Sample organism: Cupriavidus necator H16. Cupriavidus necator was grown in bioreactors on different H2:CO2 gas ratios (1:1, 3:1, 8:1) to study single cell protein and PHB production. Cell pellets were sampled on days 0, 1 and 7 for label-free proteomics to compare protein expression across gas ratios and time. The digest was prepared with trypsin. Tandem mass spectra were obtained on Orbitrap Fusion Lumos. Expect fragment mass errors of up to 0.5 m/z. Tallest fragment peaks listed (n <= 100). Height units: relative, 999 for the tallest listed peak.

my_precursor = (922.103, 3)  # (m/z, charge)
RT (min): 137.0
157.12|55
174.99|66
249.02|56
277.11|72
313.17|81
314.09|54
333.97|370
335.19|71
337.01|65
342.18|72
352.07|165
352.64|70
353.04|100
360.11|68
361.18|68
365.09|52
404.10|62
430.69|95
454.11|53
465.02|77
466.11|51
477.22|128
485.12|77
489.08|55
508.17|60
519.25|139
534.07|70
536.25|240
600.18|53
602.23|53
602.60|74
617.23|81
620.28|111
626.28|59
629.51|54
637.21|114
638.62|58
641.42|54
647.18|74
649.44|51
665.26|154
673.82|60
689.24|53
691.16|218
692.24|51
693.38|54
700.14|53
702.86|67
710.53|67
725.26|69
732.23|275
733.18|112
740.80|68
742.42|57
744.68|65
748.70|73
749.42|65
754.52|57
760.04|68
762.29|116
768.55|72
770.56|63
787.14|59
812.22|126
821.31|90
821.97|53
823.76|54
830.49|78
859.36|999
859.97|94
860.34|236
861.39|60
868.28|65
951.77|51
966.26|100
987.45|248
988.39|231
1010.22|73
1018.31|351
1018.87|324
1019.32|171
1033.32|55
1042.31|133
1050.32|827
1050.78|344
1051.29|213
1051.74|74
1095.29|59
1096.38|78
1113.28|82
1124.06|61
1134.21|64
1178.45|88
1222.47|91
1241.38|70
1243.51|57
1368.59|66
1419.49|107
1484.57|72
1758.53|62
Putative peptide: STYIAEPPFFQDFSM[Oxidation]QPAATSASVR
Confidence: 99%
Mods: oxidation on M15
Calculated monoisotopic mass: 2763.2850 Da
Intensity explained: 38%
Protein's organism: Cupriavidus necator
Neutral mass: 2763.287 Da
Order taken from the database: S1-Y3, P7-Q11, F13-M15, Q16-A18, S21-A22, S23-V24
Peak labels: 859.36 y9 or b8, 1050.32 y19²⁺, 333.97 b3-H2O, 987.45 y10, 536.25 b5, 691.16 y7, 352.07 b3, 665.26 b6, 519.25 y5, 762.29 y8 or b7, 637.21 a6, 620.28 y6, 430.69 y9²⁺ or b8²⁺, 465.02 b4, 647.18 b6-H2O, 361.18 y3, 174.99 y1, 1368.59 y13, 508.17 a5, 742.42 y14²⁺, 157.12 y1-H2O, 692.24 y7+i